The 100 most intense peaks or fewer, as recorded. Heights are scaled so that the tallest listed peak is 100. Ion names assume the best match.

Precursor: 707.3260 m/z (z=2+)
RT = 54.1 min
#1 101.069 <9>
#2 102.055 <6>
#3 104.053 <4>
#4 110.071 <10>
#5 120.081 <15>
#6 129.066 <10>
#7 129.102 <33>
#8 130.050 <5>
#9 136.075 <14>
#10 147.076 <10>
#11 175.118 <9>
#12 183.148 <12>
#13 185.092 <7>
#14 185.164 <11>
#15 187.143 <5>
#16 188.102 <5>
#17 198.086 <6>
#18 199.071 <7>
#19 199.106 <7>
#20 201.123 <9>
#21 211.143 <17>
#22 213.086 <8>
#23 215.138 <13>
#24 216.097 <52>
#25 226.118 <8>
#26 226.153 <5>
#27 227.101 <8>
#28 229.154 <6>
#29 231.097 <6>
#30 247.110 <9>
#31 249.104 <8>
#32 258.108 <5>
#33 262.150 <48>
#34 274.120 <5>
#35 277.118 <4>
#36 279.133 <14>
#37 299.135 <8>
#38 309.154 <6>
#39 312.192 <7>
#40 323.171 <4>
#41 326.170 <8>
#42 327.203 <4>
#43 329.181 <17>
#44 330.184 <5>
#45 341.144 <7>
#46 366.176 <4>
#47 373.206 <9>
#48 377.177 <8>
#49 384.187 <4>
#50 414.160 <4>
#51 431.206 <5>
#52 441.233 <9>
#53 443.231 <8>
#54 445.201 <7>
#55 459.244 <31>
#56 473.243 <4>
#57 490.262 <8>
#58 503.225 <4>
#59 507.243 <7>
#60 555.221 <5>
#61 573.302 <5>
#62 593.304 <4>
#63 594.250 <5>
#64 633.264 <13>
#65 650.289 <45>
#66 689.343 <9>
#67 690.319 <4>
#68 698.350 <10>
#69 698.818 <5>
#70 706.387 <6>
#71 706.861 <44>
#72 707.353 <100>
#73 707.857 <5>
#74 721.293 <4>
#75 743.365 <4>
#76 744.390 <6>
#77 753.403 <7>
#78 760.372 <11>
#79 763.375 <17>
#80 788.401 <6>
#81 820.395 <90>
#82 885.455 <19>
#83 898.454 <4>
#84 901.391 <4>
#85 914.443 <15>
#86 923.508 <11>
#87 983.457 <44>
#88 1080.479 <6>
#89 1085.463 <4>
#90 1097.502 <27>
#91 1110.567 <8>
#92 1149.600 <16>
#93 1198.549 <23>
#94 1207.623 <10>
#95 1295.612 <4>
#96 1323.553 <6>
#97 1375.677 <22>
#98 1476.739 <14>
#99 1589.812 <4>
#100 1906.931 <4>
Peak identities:
175.118: y1 +R
262.150: y2 +S
377.177: y3 +D
490.262: y4 +L
650.289: y5 +C[Carbamidomethyl]
763.375: y6 +I
820.395: y7 +G
983.457: y8 +Y
1097.502: y9 +N
1198.549: y10 +T
216.097: b2 +TN
594.250: b5 +TNY
1080.479: y9-NH3
198.086: b2-H2O
199.071: b2-NH3
299.135: b3-H2O
414.160: b4-NH3
633.264: b6-H2O
188.102: a2
274.120: int. IC[Carbamidomethyl]
136.075: imm Y
Candidates, best first:
- TNTNYGIC[Carbamidomethyl]LDSR, 99%
Modifications: carbamidomethylation on C8 | Chemical formula: C57H92N18O22S | Calculated mass: 1412.6354 Da | Intensity explained: 36% | Bond coverage: 10 of 11 | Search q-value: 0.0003 | Source protein: Colipase (Clps, Q9CQC2) | Observed mass: 1412.637 Da

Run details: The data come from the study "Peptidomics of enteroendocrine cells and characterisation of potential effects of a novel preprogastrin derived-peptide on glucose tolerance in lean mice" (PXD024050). The sample was sourced from Mus musculus. The samples were not digested with a protease. Data were collected on Q Exactive.